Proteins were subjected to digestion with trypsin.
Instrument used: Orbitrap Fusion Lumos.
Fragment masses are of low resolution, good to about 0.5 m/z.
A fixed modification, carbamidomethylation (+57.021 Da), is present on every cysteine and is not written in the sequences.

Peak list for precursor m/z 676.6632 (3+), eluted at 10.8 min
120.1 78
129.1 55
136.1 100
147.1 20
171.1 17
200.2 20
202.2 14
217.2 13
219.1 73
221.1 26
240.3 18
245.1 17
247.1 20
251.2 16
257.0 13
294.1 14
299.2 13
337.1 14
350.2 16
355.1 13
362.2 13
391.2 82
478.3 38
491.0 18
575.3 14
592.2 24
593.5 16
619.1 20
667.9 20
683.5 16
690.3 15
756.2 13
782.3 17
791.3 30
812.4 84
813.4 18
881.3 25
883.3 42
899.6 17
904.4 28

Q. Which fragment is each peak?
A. 147.1 -> y(1), 294.1 -> y(2), 391.2 -> y(3), 478.3 -> y(4), 592.2 -> y(5), 812.4 -> y(7), 883.3 -> y(8), 247.1 -> b(2), 362.2 -> b(3), 491.0 -> b(4), 619.1 -> b(5), 881.3 -> b(7), 129.1 -> y(1)-H2O, 219.1 -> a(2), 690.3 -> a(6), 120.1 -> imm(F), 136.1 -> imm(Y), 813.4 -> y(7) isotope

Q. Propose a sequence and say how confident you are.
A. VFDEKVYYTAGYNSPFK
P(correct): 0.99

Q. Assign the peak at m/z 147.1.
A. m/z 147.1 is identified as y(1), representing the last residue (K), charge 1+.

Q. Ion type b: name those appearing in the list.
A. b2, b3, b4, b5 and b7.

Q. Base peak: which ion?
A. That's imm(Y) at m/z 136.1, in other words the immonium ion of tyrosine.